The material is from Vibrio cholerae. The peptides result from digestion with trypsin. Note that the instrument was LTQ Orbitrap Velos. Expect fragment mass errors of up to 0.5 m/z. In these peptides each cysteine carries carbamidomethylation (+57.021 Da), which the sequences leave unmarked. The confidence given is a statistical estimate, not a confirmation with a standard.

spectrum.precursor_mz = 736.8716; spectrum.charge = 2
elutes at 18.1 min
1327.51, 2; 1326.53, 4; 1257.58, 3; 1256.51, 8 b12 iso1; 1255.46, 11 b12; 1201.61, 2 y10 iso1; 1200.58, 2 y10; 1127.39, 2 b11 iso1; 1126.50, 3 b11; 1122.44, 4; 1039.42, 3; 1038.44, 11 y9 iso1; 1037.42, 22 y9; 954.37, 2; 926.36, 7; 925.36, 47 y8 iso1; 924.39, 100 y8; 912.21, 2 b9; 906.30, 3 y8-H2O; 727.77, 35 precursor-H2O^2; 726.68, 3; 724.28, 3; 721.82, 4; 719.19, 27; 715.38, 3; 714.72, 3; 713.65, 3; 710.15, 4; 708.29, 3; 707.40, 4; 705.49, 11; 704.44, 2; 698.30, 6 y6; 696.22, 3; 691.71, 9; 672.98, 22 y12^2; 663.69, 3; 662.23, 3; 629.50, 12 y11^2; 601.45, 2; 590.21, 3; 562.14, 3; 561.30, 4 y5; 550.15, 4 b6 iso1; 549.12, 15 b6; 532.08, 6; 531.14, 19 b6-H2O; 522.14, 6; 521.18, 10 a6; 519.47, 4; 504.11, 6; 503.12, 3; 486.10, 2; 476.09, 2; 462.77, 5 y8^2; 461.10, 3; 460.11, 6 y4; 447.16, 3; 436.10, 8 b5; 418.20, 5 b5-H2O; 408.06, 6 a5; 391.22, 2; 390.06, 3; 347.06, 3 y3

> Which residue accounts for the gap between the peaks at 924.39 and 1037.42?
Peak-to-peak difference 113.03; matches leucine or isoleucine (L/I), residue mass 113.08.

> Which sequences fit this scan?
GASGYLPEHTLEAK
Match probability: 0.99

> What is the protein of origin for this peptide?
glycerophosphodiester phosphodiesterase (glpQ, A0A655PRG4), residues 34 to 47 (shared; other genes: 2).

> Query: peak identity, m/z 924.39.
The ion observed at m/z 924.39 is y8. It represents the last 8 residues (PEHTLEAK), charge 1+.

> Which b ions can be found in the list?
b5, b6, b9, b11 and b12.

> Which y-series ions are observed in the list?
y3, y4, y5, y6, y8, y9, y10, y11 and y12.